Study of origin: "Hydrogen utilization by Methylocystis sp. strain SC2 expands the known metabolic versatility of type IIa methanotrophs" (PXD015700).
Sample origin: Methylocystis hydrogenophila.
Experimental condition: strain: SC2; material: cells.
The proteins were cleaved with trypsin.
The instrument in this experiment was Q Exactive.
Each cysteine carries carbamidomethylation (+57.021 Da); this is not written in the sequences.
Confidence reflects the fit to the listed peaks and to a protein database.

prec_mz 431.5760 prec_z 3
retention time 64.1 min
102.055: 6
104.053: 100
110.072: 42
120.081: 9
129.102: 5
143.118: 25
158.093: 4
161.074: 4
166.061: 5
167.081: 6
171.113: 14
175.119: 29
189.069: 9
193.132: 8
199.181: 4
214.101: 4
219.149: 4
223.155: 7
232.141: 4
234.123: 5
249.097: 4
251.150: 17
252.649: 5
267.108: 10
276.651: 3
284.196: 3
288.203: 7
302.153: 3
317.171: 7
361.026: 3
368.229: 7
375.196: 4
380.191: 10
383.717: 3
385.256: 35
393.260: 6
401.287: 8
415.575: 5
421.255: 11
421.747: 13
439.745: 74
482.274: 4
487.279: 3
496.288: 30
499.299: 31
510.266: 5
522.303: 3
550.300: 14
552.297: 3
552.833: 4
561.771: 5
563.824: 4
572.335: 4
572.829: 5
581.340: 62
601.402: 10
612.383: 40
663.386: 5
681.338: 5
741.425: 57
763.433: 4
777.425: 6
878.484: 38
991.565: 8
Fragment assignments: 175.119 y1; 288.203 y2; 385.256 y3; 193.132 y3++; 499.299 y4; 612.383 y5; 741.425 y6; 878.484 y7; 439.745 y7++; 991.565 y8; 496.288 y8++; 552.833 y9++; 581.340 y10++; 189.069 b2; 302.153 b3; 552.297 b5; 276.651 b5++; 681.338 b6; 158.093 y1-NH3; 368.229 y3-NH3; 482.274 y4-NH3; 487.279 y8-H2O++; 572.335 y10-H2O++; 572.829 y10-NH3++; 161.074 a2; 143.118 int GI-CO; 171.113 int GI; 223.155 int LH-CO; 249.097 int HE-H2O; 251.150 int LH; 267.108 int HE; 284.196 int GIL; 380.191 int LHE; 421.255 int GILH; 102.055 Imm-E; 104.053 Imm-M; 110.072 Imm-H
Proposed peptide: MGILHEINPIR [confident, 99%]
PTMs: none
Error: -0.7 ppm
Explained intensity: 82%
Bonds covered: 10 of 10
From protein: Ubiquinone biosynthesis O-methyltransferase (ubiG, A0ABX6END4)
Residues: 34-44
Neutral mass: 1291.706 Da